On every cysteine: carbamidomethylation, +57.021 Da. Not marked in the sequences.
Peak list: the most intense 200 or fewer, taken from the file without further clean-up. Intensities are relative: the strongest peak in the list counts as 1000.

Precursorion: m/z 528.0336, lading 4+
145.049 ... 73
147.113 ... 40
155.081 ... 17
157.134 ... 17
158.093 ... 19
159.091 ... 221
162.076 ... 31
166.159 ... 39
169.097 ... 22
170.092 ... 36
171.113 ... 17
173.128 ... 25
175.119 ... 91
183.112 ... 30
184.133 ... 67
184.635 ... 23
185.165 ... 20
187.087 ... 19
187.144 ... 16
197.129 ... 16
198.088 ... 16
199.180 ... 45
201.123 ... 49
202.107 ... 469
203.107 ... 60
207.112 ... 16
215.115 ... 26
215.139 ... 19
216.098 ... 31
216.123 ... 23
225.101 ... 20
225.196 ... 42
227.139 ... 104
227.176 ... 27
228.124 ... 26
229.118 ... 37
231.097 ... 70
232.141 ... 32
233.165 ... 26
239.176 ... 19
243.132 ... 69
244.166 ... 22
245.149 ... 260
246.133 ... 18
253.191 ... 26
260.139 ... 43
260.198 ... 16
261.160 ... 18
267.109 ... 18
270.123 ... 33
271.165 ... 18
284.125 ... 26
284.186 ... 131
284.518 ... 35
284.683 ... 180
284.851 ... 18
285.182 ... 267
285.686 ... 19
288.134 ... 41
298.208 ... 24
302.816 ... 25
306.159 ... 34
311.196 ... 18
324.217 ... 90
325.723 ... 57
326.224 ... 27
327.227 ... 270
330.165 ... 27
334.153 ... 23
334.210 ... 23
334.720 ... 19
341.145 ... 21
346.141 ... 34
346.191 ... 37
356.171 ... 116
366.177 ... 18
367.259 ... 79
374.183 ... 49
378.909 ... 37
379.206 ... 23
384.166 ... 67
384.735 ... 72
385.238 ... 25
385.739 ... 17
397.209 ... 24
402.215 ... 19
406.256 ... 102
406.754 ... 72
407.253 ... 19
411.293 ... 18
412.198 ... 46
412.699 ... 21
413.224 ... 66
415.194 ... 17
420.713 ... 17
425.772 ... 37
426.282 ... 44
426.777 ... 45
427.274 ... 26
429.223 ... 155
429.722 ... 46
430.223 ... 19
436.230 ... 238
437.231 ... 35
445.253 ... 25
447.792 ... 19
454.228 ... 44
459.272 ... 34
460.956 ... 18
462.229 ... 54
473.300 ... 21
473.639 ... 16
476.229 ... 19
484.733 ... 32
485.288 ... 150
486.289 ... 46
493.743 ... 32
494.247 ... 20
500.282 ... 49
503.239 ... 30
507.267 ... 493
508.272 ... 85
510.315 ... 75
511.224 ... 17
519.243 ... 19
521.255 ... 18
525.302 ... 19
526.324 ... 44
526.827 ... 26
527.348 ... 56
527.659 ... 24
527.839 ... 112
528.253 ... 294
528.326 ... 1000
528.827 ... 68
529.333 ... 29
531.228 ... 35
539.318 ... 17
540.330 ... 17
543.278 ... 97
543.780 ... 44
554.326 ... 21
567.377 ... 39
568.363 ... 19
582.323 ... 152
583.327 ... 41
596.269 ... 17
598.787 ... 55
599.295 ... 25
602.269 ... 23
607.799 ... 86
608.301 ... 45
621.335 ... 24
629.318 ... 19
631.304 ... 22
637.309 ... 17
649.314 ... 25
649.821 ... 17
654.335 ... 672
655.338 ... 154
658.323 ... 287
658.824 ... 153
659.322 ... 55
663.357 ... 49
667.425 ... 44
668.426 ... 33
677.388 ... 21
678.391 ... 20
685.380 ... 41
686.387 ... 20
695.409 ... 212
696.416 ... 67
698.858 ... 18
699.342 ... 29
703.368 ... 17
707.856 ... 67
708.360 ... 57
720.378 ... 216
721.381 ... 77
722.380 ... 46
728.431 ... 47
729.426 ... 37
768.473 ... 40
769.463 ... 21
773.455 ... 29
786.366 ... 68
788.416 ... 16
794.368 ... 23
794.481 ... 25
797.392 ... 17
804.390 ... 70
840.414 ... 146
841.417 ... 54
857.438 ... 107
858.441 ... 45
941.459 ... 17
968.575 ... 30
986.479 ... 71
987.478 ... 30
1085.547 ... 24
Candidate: KIGPEGLVTEVEHGGFLGNR (prob. 98%)
Modifications: none
Chemical formula: C93H149N27O29
Calculated mass: 2108.1015 Da
Precursor error: +1.8 ppm
Intensity explained: 23%
Bonds covered: 12 of 19
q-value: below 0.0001
Protein: Pyruvate kinase PKLR (Pklr, P53657)
Position in protein: 230-249
Protein's organism: Mus musculus
Stretches of unproven order: K1-E5, G15-F16, L17-N19
Peak labels:
y1-NH3	158.093
y1	175.119
int(GPE)	284.125
int(VTE)	330.165
int(GPEG)	341.145
int(VEH)	366.177
int(IGPE)	397.209
y8-NH3++	420.713
y8++	429.223
y8++ isotope	429.722
y8++ 2nd isotope	430.223
y4	459.272
y9-H2O++	484.733
y9++	493.743
y9++ isotope	494.247
b5	525.302
y10++	543.278
y10++ isotope	543.780
a6	554.326
b6	582.323
b6 isotope	583.327
y11++	607.799
y11++ isotope	608.301
y12-H2O++	649.314
y12-H2O++ isotope	649.821
y12++	658.323
y12++ isotope	658.824
y12++ 2nd isotope	659.322
y6	663.357
b7	695.409
b7 isotope	696.416
y13-H2O++	698.858
y13-NH3++	699.342
y13++	707.856
y13++ isotope	708.360
y7	720.378
y7 isotope	721.381
y7 2nd isotope	722.380
b8	794.481
y8-NH3	840.414
y8-NH3 isotope	841.417
y8	857.438
y8 isotope	858.441
y9	986.479
y9 isotope	987.478
y10	1085.547
Likely co-fragmented peptide: GGTWFAGFGR/2 at m/z 528.26, with b3 216.098, y2 232.141, y3 379.206, y4 436.230, y5 507.267, y6 654.335, y8 941.459

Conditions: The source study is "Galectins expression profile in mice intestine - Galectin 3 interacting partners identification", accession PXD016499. Sample: Mus musculus. Conditions of this sample: strain: C57BL/6; material: jejunum enterocytes. Proteins were cut into peptides with trypsin. For these spectra the fragmentation method was HCD.